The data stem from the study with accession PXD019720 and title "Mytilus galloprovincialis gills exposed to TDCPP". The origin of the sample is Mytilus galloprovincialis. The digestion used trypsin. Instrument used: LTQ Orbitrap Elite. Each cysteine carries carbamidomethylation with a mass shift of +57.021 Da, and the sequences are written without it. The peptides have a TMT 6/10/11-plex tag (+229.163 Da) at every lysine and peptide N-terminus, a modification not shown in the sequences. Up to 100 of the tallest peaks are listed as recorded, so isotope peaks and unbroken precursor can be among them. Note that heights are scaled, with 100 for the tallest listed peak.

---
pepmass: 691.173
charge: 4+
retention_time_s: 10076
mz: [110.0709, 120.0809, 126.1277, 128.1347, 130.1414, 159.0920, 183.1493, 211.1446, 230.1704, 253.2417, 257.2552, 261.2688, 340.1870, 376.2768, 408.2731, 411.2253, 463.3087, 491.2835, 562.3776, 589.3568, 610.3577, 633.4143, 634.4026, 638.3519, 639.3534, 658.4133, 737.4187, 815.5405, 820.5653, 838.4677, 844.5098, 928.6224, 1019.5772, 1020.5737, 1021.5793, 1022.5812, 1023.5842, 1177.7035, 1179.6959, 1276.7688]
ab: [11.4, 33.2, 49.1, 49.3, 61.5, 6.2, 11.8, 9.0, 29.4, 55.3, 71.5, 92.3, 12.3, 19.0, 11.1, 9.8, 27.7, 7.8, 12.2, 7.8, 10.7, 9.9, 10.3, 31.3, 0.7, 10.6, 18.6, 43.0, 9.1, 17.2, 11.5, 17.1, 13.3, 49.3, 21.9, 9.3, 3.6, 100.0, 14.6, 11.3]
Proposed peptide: KIDLPIEAFVPEMSKK (0.90)
Modified residues: only the fixed ones; Theoretical neutral mass: 2760.6635 Da; Bonds covered: 7 of 15; Protein: Heat shock 70kDa protein 4 (MGAL_10B001456, A0A8B6HQH7); Protein positions: 586-601
Explained peaks:
120.08 imm(F)
126.13 reporter
128.13 reporter
130.14 reporter
230.17 whole tag
340.19 int. PIE
376.28 y1
408.27 b3++
411.23 int. PIEA
589.36 y6++
634.40 b7++
815.54 b3
820.57 y3
928.62 b4
1177.70 y6
1276.77 y7